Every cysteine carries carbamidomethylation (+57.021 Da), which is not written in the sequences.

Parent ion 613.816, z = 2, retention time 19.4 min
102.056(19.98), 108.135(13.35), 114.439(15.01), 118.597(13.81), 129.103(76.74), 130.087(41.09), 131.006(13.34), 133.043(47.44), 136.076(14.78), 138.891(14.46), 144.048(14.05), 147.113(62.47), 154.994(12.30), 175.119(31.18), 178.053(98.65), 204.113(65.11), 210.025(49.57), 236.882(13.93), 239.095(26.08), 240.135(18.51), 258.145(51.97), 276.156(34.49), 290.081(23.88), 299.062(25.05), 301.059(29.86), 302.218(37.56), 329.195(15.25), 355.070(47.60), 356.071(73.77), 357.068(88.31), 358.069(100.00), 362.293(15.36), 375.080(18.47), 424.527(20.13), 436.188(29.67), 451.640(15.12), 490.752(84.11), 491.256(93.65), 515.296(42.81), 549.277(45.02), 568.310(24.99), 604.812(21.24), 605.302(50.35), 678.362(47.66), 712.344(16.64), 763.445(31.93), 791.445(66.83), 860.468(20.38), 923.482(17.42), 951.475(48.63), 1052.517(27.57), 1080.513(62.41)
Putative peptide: RGTTVYLCEK
Confidence in the match: 0.99
Close rivals: none close
Mods: only the fixed ones
Bonds covered: 5 of 9
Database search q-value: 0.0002
Species: Homo sapiens
Precursor neutral mass: 1225.617 Da
Fragment annotation: 147.113 -> y1 | 276.156 -> y2 | 436.188 -> y3 | 549.277 -> y4 | 712.344 -> y5 | 515.296 -> b5 | 678.362 -> b6 | 791.445 -> b7 | 951.475 -> b8 | 1080.513 -> b9 | 129.103 -> y1-H2O | 130.087 -> y1-NH3 | 258.145 -> y2-H2O | 1052.517 -> y9-H2O | 763.445 -> a7 | 923.482 -> a8 | 604.812 -> parent-H2O++ | 605.302 -> parent-NH3++ | 102.056 -> immonium E | 133.043 -> immonium C(cam) | 136.076 -> immonium Y

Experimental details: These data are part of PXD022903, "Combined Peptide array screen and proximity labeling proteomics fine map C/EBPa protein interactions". Organism of origin: Homo sapiens. Conditions of this sample: strain: NB4; material: cells; extract: neutravidin pulldown of biotinylated proteins; method: BioID, label-free DDA, Q Exactive HF-X. Digest: trypsin. How were the ions fragmented? By HCD.